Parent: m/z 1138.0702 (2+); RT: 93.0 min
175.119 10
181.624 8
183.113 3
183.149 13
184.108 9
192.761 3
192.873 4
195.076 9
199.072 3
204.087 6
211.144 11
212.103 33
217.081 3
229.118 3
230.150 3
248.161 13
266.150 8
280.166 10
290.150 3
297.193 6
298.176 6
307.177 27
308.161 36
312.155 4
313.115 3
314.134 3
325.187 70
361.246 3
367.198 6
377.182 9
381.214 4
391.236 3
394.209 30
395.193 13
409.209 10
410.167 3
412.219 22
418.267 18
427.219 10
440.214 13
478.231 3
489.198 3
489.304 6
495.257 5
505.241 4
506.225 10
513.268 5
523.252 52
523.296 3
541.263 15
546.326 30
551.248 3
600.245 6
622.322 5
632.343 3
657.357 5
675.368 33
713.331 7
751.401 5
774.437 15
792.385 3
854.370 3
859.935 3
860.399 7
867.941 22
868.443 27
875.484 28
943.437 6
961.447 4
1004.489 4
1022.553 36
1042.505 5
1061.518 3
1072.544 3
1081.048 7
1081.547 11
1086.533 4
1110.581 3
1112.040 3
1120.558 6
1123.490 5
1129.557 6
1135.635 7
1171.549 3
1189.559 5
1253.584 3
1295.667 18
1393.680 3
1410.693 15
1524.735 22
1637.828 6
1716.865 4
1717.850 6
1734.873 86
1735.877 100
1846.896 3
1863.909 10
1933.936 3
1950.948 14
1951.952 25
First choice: NPLSEPLNDC[Carbamidomethyl]IFTVEGAGLTK (confidence 99%)
Modified residues: carbamidomethylation on C10; Error: +2.5 ppm; Matched intensity: 84%; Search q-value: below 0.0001; Protein's organism: Cricetulus griseus; Observed mass: 2274.126 Da; Order not fixed by the main ion series: T20-K21
Assignments: [(183.15, "PL-CO internal"), (184.11, "a2"), (195.08, "b2-NH3"), (199.07, "SE-H2O internal"), (211.14, "PL internal"), (212.10, "b2"), (217.08, "SE internal"), (229.12, "VE internal"), (230.15, "y2-H2O"), (248.16, "y2"), (280.17, "PLS-H2O internal"), (297.19, "a3"), (298.18, "PLS internal"), (307.18, "b3-H2O"), (308.16, "b3-NH3"), (314.13, "SEP internal"), (325.19, "b3"), (361.25, "y3"), (394.21, "b4-H2O"), (395.19, "b4-NH3"), (412.22, "b4"), (418.27, "y4"), (427.22, "PLSE internal"), (440.21, "PLND internal"), (489.30, "y5"), (513.27, "a5"), (523.25, "b5-H2O"), (541.26, "b5"), (546.33, "y6"), (600.25, "PLNDC[Carbamidomethyl] internal"), (657.36, "y7-H2O"), (675.37, "y7"), (713.33, "PLNDC[Carbamidomethyl]I internal"), (751.40, "b7"), (774.44, "y8"), (867.94, "y16^2+"), (868.44, "y16^2+ M+1"), (875.48, "y9"), (1022.55, "y10"), (1072.54, "y20-NH3^2+"), (1081.05, "y20^2+"), (1081.55, "y20^2+ M+1"), (1129.56, "p-NH3^2+"), (1135.64, "y11"), (1253.58, "b11"), (1295.67, "y12"), (1393.68, "y13-NH3"), (1410.69, "y13"), (1524.74, "y14"), (1637.83, "y15"), (1716.87, "y16-H2O"), (1717.85, "y16-NH3"), (1734.87, "y16"), (1735.88, "y16 M+1"), (1846.90, "y17-NH3"), (1863.91, "y17"), (1933.94, "y18-NH3"), (1950.95, "y18"), (1951.95, "y18 M+1")]

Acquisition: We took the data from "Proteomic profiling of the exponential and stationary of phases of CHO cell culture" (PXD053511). The sample analysed here came from Cricetulus griseus. Experimental condition: strain: CHO-K1GS (non-antibody producing); material: cell pellet; medium: CD FortiCHO with 4 mM L-glutamine; treatment: cycloheximide before harvest; dose: 100 µg/ml for 5 min; time: 96 h (exponential phase). Proteolytic enzyme: trypsin. Instrument used: Orbitrap Eclipse. Fragmentation used: HCD.